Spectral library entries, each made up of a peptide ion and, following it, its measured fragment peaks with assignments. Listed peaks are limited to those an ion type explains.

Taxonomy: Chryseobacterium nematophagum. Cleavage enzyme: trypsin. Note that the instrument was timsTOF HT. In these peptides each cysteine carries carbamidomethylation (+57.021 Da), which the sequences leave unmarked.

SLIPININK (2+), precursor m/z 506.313
201.124 1 b2
325.188 6 int. PIN
374.242 2 y3
438.271 5 int. IPIN
471.258 1 y4-NH3
488.282 7 y4
552.316 2 int. PININ
601.366 8 y5
681.399 5 y6-NH3
698.420 100 y6
811.503 14 y7
Confidence in the match: 99%

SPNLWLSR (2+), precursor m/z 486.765
262.155 5 y2
299.135 5 b3
375.234 15 y3
384.224 6 a4
412.217 11 b4
561.315 100 y4
674.398 59 y5
771.414 13 y6-NH3
788.442 82 y6
885.493 26 y7
Confidence in the match: 99%